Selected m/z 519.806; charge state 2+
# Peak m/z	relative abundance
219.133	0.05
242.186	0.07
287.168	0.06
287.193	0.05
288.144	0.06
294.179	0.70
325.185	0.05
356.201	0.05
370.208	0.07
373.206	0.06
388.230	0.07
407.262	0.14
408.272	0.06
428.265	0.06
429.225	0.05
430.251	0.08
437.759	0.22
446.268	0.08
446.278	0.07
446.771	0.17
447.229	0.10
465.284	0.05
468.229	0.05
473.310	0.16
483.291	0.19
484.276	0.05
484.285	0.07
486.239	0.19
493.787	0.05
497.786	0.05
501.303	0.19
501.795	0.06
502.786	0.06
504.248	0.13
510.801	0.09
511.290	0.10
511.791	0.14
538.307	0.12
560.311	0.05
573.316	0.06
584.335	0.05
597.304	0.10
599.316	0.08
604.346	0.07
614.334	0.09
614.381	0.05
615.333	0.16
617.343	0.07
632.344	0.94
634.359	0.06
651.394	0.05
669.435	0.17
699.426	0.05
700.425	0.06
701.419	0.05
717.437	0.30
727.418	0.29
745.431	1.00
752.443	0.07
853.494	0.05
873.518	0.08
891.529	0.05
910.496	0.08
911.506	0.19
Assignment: KGTTLMIKF (near certain, 99%)
Modifications: none | Intensity explained: 63% | Cleavages seen: 8 of 8 | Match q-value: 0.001 | From protein: Trafficking protein particle complex subunit 5 (Trappc5, Q9CQA1) | Residues: 166-174 | Species: Mus musculus | Neutral mass: 1037.597 Da | Order not shown by the fragments: none
Labelled peaks:
242.19  internal IK
287.17  b(3)+
294.18  y(2)+
370.21  b(4)-H2O+
373.21  internal GTTL
407.26  y(3)+
428.27  b(8)-H2O++
447.23  internal TTLM
473.31  a(5)+
483.29  b(5)-H2O+
484.28  b(5)-NH3+
501.30  b(5)+
510.80  precursor-H2O++
511.29  precursor-NH3++
538.31  y(4)+
604.35  a(6)+
614.33  b(6)-H2O+
632.34  b(6)+
634.36  y(5)-NH3+
651.39  y(5)+
717.44  a(7)+
727.42  b(7)-H2O+
745.43  b(7)+
752.44  y(6)+
853.49  y(7)+
873.52  b(8)+
910.50  y(8)+

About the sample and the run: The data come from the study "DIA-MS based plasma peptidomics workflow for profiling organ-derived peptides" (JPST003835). Organism: Mus musculus. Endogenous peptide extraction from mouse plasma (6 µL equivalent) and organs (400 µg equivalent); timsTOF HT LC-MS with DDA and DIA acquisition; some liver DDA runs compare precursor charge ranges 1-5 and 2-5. Recorded for this sample: material: plasma; extract: endogenous peptide extract. These peptides were analyzed without prior protease digestion. Instrument: timsTOF HT.